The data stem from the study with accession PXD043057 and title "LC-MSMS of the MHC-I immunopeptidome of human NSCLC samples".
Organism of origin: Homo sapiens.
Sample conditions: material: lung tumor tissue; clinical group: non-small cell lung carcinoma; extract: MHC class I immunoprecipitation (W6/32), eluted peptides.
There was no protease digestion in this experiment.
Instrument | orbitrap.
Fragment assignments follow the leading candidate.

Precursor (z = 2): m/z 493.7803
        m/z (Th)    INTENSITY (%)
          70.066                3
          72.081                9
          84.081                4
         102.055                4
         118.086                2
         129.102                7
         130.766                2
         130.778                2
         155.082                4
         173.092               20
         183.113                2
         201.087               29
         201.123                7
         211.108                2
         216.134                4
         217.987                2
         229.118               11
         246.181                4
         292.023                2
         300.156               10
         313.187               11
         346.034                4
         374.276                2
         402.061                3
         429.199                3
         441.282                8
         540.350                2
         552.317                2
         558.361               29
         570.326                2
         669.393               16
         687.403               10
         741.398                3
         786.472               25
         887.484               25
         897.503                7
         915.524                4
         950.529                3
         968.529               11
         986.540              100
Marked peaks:
* 118.086 = y1 +V
* 246.181 = y2 +K
* 374.276 = y3 +K
* 558.361 = y5 +PS
* 687.403 = y6 +E
* 786.472 = y7 +V
* 201.087 = b2 +AE
* 300.156 = b3 +V
* 429.199 = b4 +E
* 540.350 = y5-H2O
* 669.393 = y6-H2O
* 897.503 = y8-H2O
* 173.092 = a2
* 201.123 = internal-EV-CO
* 211.108 = internal-EV-H2O
* 216.134 = internal-SK
* 229.118 = internal-EV
* 313.187 = internal-PSK
* 441.282 = internal-PSKK
* 70.066 = imm P
* 72.081 = imm V
* 84.081 = imm K-NH3
* 102.055 = imm E
Possible peptides:
1) AEVEPSKKV: 0.99
Modified residues: none
Calculated monoisotopic mass: 985.5444 Da
Mass error: +1.7 ppm
Bond coverage: 6 of 8
Source protein: Microtubule-associated protein 2 (MAP2, P11137)
Location: 1026-1034
Order taken from the database: A1-E2, P5-S6